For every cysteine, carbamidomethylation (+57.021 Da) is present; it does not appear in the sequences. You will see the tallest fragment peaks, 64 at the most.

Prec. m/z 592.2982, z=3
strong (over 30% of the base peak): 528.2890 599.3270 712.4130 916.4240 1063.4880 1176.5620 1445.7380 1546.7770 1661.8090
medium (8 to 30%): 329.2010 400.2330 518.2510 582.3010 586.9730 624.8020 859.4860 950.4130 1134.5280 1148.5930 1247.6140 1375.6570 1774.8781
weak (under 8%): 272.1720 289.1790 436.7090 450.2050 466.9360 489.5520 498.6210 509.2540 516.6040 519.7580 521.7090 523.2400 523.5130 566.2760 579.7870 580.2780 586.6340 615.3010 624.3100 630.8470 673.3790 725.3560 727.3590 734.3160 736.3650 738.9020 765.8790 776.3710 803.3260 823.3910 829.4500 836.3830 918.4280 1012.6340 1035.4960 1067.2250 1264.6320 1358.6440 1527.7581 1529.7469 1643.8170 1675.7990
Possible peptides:
* LDTWRDEFLAQAGPR - high, 99%
Molecular formula: C79H119N23O24; Theoretical neutral mass: 1773.8798 Da; Precursor mass error: -4.0 ppm; Intensity explained: 72%; Backbone bonds with an ion: 9 of 14; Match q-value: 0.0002; Order not fixed by the main ion series: W4-E7, A12-G13, P14-R15
Assigned peaks:
y2: 272.1720
y4: 400.2330
b7-17^2+: 450.2050
b8-18^2+: 523.2400
y5: 528.2890
b9-18^2+: 579.7870
b9-17^2+: 580.2780
y6-17: 582.3010
prec-17^3+: 586.6340
y6: 599.3270
b10-18^2+: 615.3010
b10^2+: 624.3100
y7: 712.4130
y8: 859.4860
b7: 916.4240
a8: 1035.4960
b8: 1063.4880
b9: 1176.5620
b10: 1247.6140
b11-17: 1358.6440
b11: 1375.6570
y12: 1445.7380
y13-17: 1529.7469
y13: 1546.7770
y14-18: 1643.8170
y14: 1661.8090

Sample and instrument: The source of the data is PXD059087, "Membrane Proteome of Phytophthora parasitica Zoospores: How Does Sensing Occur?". Sample from Phytophthora nicotianae. Sample details: material: zoospore flagella membrane fraction; time: zoospore stage; medium: V8 liquid medium, then 2% water agar for 7 days, zoospores released in water; extract: membrane-enriched (Mem-PER), SDS-PAGE gel band in-gel tryptic digest. Peptides were generated by digestion with trypsin. MS/MS acquired on timsTOF Pro.